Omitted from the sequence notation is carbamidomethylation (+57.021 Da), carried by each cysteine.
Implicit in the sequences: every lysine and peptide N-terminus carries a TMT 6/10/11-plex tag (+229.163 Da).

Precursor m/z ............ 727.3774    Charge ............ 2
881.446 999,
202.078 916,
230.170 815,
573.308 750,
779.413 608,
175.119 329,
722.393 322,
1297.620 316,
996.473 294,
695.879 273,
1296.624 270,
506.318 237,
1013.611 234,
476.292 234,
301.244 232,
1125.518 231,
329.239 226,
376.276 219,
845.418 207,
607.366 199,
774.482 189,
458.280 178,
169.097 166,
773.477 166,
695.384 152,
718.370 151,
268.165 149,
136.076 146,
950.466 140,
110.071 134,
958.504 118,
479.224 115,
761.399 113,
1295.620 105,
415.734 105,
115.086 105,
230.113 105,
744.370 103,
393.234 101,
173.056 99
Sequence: VEN[Deamidated]GNTITGYR
Conf.: 99%
Next best: none found
Mods: deamidation on N3 | Formula: C59[13C]4H101N16[15N]O22 | Error: -0.6 ppm | Bonds covered: 7 of 10 | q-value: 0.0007 | Observed mass: 1452.740 Da | Residues whose order the peaks leave open: G4-N5, T8-Y10
Peak assignments: 136.076 = imm(Y), 175.119 = y1, 230.170 = whole tag, 301.244 = a1, 329.239 = b1, 458.280 = b2, 479.224 = y4-NH3, 573.308 = b3, 718.370 = p-H2O²⁺, 744.370 = b5, 845.418 = b6, 881.446 = y8, 958.504 = b7, 996.473 = y9, 1125.518 = y10

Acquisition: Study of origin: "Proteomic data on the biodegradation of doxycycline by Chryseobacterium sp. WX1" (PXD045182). The analysed material came from Chryseobacterium sp. P567. Sample details: strain: WX1; material: cells; time: 24 h; medium: doxycycline degradation medium. Enzyme used for proteolysis: trypsin. For these measurements the instrument was Orbitrap Exploris 480 and fragmentation was done by HCD.